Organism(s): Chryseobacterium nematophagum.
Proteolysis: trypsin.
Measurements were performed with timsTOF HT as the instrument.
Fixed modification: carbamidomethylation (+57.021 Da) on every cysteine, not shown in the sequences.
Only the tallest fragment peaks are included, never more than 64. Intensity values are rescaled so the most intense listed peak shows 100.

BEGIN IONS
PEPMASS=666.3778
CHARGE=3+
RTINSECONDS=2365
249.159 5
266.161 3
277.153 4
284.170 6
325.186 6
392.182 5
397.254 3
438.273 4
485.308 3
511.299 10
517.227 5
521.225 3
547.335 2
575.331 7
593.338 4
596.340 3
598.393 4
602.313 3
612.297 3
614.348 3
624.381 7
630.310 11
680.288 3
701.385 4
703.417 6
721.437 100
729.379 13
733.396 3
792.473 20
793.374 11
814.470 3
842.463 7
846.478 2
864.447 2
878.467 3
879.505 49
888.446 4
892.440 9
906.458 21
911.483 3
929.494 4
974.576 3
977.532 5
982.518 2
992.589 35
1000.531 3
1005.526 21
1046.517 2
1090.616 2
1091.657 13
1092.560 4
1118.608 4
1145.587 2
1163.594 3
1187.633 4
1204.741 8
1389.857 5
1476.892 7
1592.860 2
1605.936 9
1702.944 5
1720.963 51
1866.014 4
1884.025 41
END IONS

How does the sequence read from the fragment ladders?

The precursor has m/z 666.3778 and charge 3+, which gives a neutral mass of 1996.112 Da.

For the y series, read from the C-terminus and start from water plus a proton (19.018):
y2 284.170: +265.152 = tentatively H + K, order unknown
y3 397.254: +113.084 = L/I
y4 511.299: +114.045 = N
y5 624.381: +113.082 = L/I
y6 721.437: +97.056 = P
y7 792.473: +71.036 = A
y8 879.505: +87.032 = S
y9 992.589: +113.084 = L/I
y10 1091.657: +99.068 = V
y11 1204.741: +113.084 = L/I
y13 1389.857: +185.116 = tentatively G + K, order unknown
y14 1476.892: +87.035 = S
y15 1605.936: +129.044 = E
y16 1720.963: +115.027 = D
y17 1884.025: +163.062 = Y
What is left from the last y ion to MH+: 113.09 = L/I

Starting from a proton (1.007), the b series reads from the N-terminus:
b2 277.153: +276.146 = tentatively L/I + Y, order unknown
b3 392.182: +115.029 = D
b4 521.225: +129.043 = E
b? 793.374: +272.149 = an unread stretch
b? 906.458: +113.084 = L/I
b? 1005.526: +99.068 = V
b? 1118.608: +113.082 = L/I

Partial sequence: LYDES(185.116 Da)LVLSAPLNL(265.152 Da). I and L are not distinguished.

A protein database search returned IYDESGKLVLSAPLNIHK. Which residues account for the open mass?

185.116 = GK (calculated 185.116)
265.152 = HK (calculated 265.154)
Peptide mass: 1996.099 Da (calculated).

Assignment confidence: 99%
Ions assigned: y2 (284.170) | y3 (397.254) | y4 (511.299) | y5 (624.381) | y6 (721.437) | y7 (792.473) | y8 (879.505) | y9 (992.589) | y10 (1091.657) | y11 (1204.741) | y13 (1389.857) | y14 (1476.892) | y15 (1605.936) | y16 (1720.963) | y17 (1884.025) | b2 (277.153) | b3 (392.182) | b4 (521.225) | b7 (793.374) | b8 (906.458) | b9 (1005.526) | b10 (1118.608) | y2-H2O (266.161) | y9-H2O (974.576) | y16-H2O (1702.944) | y17-H2O (1866.014) | b8-H2O (888.446) | b11-H2O (1187.633) | a2 (249.159) | a8 (878.467) | a9 (977.532) | a10 (1090.616) | internal PLN (325.186) | internal PLNI (438.273) | internal PLNIH (575.331)